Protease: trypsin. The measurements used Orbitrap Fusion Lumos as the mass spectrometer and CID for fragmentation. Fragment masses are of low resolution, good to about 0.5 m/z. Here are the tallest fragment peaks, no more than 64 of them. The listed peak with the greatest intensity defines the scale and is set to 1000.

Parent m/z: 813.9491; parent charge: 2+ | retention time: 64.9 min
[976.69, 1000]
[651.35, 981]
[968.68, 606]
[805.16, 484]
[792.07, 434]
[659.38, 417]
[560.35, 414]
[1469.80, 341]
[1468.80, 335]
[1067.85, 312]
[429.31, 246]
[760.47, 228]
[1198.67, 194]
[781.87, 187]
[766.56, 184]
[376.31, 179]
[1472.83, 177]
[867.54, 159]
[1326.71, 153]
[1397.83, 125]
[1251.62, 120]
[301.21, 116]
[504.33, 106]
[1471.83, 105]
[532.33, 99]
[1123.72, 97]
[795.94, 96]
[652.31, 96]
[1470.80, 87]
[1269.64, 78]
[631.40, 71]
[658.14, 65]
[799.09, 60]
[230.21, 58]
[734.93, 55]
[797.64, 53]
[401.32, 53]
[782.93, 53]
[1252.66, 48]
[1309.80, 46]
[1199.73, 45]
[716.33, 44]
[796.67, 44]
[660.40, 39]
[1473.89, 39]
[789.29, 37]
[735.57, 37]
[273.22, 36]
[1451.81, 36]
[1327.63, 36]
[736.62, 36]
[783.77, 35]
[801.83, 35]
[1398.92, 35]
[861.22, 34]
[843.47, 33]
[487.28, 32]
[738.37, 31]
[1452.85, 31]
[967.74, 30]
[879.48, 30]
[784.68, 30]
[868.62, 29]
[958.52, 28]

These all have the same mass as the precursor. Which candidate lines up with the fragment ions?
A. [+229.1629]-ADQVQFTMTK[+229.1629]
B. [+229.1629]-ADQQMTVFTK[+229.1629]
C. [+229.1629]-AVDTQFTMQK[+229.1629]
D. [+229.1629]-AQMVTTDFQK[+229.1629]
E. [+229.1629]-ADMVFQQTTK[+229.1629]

Answer: D

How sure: 99%
Peak assignments:
m/z 273.22: a1+
m/z 301.21: b1+
m/z 376.31: y1+
m/z 401.32: a2+
m/z 429.31: b2+
m/z 487.28: y2-NH3+
m/z 504.33: y2+
m/z 532.33: a3+
m/z 560.35: b3+
m/z 631.40: a4+
m/z 651.35: y3+
m/z 652.31: y3+ isotope
m/z 659.38: b4+
m/z 660.40: b4+ isotope
m/z 760.47: b5+
m/z 766.56: y4+
m/z 805.16: prec-H2O++
m/z 843.47: b6-H2O+
m/z 867.54: y5+
m/z 868.62: y5+ isotope
m/z 958.52: b7-H2O+
m/z 968.68: y6+
m/z 976.69: b7+
m/z 1067.85: y7+
m/z 1123.72: b8+
m/z 1198.67: y8+
m/z 1199.73: y8+ isotope
m/z 1251.62: b9+
m/z 1252.66: b9+ isotope
m/z 1309.80: y9-NH3+
m/z 1326.71: y9+
m/z 1327.63: y9+ isotope